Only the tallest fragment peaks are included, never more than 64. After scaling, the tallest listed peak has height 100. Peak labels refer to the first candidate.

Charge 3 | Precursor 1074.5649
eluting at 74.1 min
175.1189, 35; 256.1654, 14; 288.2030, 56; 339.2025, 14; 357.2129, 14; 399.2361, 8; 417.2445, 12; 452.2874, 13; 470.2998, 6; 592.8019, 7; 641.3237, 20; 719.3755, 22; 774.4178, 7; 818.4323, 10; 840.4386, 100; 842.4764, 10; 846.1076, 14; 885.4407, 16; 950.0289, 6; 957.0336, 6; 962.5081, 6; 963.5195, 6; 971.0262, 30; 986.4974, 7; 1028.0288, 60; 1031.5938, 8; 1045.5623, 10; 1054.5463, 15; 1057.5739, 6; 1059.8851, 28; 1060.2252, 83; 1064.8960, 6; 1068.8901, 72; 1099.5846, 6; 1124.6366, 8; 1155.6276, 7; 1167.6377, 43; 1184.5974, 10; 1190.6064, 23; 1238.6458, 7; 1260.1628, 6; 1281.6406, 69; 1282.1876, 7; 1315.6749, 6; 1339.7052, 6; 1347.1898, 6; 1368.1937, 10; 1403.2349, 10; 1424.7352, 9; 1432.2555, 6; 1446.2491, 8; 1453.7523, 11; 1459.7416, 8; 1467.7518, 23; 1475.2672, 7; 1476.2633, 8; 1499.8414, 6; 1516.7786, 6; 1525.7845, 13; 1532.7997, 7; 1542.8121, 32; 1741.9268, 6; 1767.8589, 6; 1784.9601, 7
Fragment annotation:
840.4386	y14++
1068.8901	prec-NH3+++
1281.6406	y11
1028.0288	y17++
288.2030	y2
1167.6377	b10
175.1189	y1
1542.8121	b13
971.0262	b16++
1467.7518	b25++
1190.6064	y20++
719.3755	y12++
641.3237	y11++
885.4407	y7
256.1654	b2
357.2129	b3
339.2025	b3-H2O
1525.7845	b13-NH3
452.2874	b4-H2O
417.2445	y3
1184.5974	y10
1403.2349	b24++
842.4764	b7
1368.1937	y23-NH3++
1424.7352	y24-NH3++
399.2361	y3-H2O
592.8019	y10++
986.4974	y8
1784.9601	b15
1475.2672	y25-NH3++
470.2998	b4
962.5081	b16-NH3++
1260.1628	y21-NH3++
Shortlist:
1) (+43.01)-VLTLSERPLDFLDLERPPTTPQNEEIR (very high)
Theoretical neutral mass: 3220.6728 Da; Precursor mass error: +0.0 ppm; Intensity explained: 70%; Backbone bonds with an ion: 14 of 26; Protein: Mitochondrial fission factor (MFF, Q9GZY8); Protein's organism: Homo sapiens; Measured neutral mass: 3220.673 Da; Residues whose order the peaks leave open: V1-L2, S5-R7, P8-D10, F11-D13, L14-E15, P18-T19, P21-E24

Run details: The biological source of the sample is Homo sapiens. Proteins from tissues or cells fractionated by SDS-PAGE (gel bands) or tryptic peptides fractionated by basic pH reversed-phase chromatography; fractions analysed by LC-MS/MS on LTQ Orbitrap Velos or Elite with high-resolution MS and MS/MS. Recorded for this sample: clinical group: histologically normal; time: adult; material: CD4+ T cells; extract: basic reversed-phase peptide fractionation; method: basic reversed-phase fractionation, LTQ Orbitrap Elite; fraction: 13. Digested with trypsin. Precursor fragmentation: HCD.